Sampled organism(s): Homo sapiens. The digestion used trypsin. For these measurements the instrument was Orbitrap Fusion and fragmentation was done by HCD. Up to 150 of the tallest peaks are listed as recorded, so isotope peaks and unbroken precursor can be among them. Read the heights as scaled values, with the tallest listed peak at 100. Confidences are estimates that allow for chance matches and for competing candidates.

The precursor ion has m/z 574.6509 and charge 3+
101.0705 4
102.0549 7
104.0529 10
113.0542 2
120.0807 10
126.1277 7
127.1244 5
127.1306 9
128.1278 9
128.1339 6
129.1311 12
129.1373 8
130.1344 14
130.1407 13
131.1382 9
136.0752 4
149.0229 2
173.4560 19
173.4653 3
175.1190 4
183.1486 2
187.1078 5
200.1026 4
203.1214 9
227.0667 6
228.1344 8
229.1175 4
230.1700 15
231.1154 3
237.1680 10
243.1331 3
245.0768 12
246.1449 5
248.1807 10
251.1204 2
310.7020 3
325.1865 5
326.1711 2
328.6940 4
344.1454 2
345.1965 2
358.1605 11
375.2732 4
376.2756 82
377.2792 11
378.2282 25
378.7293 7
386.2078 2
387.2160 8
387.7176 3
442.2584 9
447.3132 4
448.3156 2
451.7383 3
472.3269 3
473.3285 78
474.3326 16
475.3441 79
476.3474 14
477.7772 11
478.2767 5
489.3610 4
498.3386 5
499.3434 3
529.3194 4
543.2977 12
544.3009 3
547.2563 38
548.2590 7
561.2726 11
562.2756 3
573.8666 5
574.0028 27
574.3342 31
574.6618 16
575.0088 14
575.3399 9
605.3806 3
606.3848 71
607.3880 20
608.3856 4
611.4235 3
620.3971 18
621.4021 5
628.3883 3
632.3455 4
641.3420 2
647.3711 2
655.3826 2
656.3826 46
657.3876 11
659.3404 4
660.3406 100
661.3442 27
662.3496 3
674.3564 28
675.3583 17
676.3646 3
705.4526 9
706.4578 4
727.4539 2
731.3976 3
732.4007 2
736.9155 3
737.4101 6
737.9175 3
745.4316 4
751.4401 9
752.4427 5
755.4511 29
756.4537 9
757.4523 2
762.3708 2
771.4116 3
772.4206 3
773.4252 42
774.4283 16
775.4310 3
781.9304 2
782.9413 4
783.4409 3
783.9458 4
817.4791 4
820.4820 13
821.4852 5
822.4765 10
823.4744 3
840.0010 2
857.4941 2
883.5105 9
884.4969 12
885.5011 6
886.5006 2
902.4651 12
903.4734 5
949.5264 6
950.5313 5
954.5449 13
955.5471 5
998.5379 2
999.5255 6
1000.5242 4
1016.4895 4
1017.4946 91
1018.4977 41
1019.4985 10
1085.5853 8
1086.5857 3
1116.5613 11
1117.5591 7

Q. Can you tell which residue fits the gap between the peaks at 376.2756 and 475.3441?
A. gap=99.0685; residue=valine (V); residue mass=99.0684

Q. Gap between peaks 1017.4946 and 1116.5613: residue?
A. Gap: 99.0667 | Match: valine (V) | Residue mass: 99.0684

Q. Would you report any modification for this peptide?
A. Yes. Modification(s): a TMT 6/10/11-plex tag on the N-terminus and a TMT 6/10/11-plex tag on K11.

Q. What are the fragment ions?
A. 102.05 -> imm(E); 104.05 -> imm(M); 126.13 -> reporter; 127.12 -> reporter; 127.13 -> reporter; 128.13 -> reporter; 128.13 -> reporter; 129.13 -> reporter; 129.14 -> reporter; 130.13 -> reporter; 130.14 -> reporter; 131.14 -> reporter; 203.12 -> internal-VM-CO; 227.07 -> internal-ED-H2O; 229.12 -> internal-DI; 230.17 -> whole tag; 231.12 -> internal-VM; 243.13 -> internal-IE; 245.08 -> internal-ED; 344.15 -> internal-EDV; 345.20 -> b(1); 358.16 -> internal-IED; 376.28 -> y(1); 377.28 -> y(1) 13C; 475.34 -> y(2); 476.35 -> y(2) 13C; 547.26 -> b(3); 548.26 -> b(3) 13C; 606.38 -> y(3); 607.39 -> y(3) 13C; 608.39 -> y(3) 13C2; 632.35 -> a(4); 660.34 -> b(4); 661.34 -> b(4) 13C; 662.35 -> b(4) 13C2; 705.45 -> y(4); 706.46 -> y(4) 13C; 745.43 -> a(5); 773.43 -> b(5); 774.43 -> b(5) 13C; 775.43 -> b(5) 13C2; 820.48 -> y(5); 821.49 -> y(5) 13C; 902.47 -> b(6); 903.47 -> b(6) 13C; 949.53 -> y(6); 950.53 -> y(6) 13C; 1017.49 -> b(7); 1018.50 -> b(7) 13C; 1019.50 -> b(7) 13C2; 1116.56 -> b(8); 1117.56 -> b(8) 13C

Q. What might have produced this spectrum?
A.
- [TMT6plex]-DSDIIEDVMVK[TMT6plex], probability 99%